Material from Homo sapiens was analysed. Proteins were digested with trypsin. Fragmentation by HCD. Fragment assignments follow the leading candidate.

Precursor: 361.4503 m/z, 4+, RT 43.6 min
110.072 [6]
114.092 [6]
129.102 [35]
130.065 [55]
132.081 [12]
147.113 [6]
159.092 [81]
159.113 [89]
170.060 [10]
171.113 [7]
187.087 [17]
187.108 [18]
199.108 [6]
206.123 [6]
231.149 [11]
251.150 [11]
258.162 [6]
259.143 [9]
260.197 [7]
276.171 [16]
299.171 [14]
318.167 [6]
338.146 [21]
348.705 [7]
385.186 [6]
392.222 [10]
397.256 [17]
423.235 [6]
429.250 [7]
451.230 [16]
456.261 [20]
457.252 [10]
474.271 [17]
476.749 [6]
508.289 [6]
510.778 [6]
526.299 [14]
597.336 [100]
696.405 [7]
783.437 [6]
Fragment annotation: 147.113 y(1), 260.197 y(2), 397.256 y(3), 526.299 y(4), 597.336 y(5), 299.171 y(5)²⁺, 696.405 y(6), 348.705 y(6)²⁺, 783.437 y(7), 392.222 y(7)²⁺, 276.171 b(2), 474.271 b(4), 129.102 y(1)-H2O, 508.289 y(4)-H2O, 476.749 y(8)-NH3²⁺, 258.162 b(2)-H2O, 259.143 b(2)-NH3, 456.261 b(4)-H2O, 159.113 internal-SV-CO, 171.113 internal-VA, 187.108 internal-SV, 199.108 internal-PT, 251.150 internal-HL, 338.146 internal-AQ[+0.9840]H, 385.186 internal-PTW, 451.230 internal-AQ[+0.9840]HL, 110.072 imm H, 159.092 imm W
Best candidate: KFPTWSVAQ[+0.9840]HLK
Assignment confidence: 99%
Elemental formula: C69H103N17O17
Calculated monoisotopic mass: 1441.7718 Da
Precursor error: +0.2 ppm
Share of listed intensity explained: 79%
From protein: Lysozyme g-like protein 2 (LYG2, Q86SG7)
Protein positions: 162-173
Neutral mass: 1441.772 Da